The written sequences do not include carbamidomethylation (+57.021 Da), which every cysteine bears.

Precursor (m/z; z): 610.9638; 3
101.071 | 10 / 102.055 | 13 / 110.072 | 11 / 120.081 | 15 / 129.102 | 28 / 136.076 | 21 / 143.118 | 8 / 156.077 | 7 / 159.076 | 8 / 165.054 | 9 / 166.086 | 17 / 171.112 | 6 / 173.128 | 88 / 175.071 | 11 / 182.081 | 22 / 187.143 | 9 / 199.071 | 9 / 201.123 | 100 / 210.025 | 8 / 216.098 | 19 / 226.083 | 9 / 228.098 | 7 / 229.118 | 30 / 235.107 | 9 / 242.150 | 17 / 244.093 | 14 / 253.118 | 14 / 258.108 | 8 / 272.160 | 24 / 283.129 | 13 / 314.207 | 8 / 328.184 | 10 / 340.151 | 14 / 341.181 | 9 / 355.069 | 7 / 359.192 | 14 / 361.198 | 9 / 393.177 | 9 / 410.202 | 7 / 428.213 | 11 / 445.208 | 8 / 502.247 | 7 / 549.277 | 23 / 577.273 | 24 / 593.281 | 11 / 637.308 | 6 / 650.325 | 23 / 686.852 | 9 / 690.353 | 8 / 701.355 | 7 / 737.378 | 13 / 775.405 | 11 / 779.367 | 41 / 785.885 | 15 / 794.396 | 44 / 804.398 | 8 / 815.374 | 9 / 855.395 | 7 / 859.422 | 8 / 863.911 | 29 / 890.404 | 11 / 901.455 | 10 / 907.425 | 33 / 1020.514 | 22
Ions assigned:
361.20  y2
577.27  y4
690.35  y5
804.40  y6
901.46  y7
686.85  y11^2
737.38  y12^2
794.40  y13^2
244.09  b2
785.89  y13-NH3^2
226.08  b2-H2O
216.10  a2
102.06  imm(E)
Peptide call: NENTVRESPNITDRW (very high)
PTMs: none
Precursor error: +2.1 ppm
Order not shown by the fragments: N1-E2, V5-S8, T12-D13, R14-W15

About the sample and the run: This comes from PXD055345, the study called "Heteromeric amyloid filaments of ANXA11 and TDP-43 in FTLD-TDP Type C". Source species: Homo sapiens. Peptides were generated by digestion with chymotrypsin. Acquired on Q Exactive Plus with HCD.